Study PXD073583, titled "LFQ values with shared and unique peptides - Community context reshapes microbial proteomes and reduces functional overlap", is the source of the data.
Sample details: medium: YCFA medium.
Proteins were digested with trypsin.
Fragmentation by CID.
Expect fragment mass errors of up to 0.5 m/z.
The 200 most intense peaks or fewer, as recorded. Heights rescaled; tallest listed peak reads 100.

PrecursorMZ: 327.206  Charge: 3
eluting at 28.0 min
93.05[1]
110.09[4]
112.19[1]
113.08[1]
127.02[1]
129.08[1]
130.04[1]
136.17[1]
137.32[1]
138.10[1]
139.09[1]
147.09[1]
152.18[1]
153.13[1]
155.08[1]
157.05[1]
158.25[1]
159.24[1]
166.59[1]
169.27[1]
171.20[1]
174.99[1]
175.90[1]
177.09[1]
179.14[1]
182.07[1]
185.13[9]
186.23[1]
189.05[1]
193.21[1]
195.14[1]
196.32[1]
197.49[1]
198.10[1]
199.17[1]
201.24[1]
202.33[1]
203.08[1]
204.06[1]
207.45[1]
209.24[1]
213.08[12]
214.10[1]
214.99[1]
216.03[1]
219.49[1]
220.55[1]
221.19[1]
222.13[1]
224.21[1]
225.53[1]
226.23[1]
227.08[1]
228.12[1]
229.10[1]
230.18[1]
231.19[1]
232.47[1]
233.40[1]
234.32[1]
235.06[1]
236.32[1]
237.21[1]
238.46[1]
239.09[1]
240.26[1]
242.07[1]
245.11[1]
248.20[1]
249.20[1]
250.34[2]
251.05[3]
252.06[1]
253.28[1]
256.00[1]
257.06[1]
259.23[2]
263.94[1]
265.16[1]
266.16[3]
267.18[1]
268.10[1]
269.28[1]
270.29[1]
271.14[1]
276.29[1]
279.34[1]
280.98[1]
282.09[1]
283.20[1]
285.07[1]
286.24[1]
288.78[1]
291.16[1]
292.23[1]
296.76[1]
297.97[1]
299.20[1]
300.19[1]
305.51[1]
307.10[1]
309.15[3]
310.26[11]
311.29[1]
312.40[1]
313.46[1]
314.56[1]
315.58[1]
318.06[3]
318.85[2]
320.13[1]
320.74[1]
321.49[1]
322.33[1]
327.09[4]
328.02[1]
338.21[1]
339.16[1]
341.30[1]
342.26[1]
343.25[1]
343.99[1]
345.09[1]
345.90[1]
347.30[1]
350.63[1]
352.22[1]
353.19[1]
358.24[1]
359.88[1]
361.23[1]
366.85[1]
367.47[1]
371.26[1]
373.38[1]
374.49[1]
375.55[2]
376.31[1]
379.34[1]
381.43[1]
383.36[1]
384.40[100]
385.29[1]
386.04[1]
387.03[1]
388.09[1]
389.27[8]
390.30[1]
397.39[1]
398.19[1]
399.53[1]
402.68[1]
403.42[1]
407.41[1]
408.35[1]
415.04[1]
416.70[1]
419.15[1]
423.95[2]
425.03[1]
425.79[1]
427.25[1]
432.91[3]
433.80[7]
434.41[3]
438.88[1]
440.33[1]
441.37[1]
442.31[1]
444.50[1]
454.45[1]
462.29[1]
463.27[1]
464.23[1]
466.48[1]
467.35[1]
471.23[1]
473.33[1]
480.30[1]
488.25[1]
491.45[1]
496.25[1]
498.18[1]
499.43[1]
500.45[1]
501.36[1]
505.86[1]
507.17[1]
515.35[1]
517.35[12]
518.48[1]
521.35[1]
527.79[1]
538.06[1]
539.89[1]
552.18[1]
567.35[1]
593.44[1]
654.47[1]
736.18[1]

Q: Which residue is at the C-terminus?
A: R = arginine.

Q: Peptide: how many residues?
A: A total of 8 residues.

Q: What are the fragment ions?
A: 389.27: y3, 517.35: y4, 384.40: y6^2, 433.80: y7^2, 213.08: b2, 185.13: a2, 110.09: imm H, 390.30: y3 isotope, 518.48: y4 isotope

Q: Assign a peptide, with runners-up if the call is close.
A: LVLHQLTR
Certainty: near certain

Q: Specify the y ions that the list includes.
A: y3, y4, y6 and y7.

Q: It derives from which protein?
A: Glucose-6-phosphate isomerase (pgi, A0A1M5WR47, Butyrivibrio fibrisolvens), residues 95 to 102.

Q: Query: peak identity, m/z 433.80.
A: Ion: y7^2. m/z: 433.80. Corresponds to the last 7 residues (VLHQLTR), charge 2+.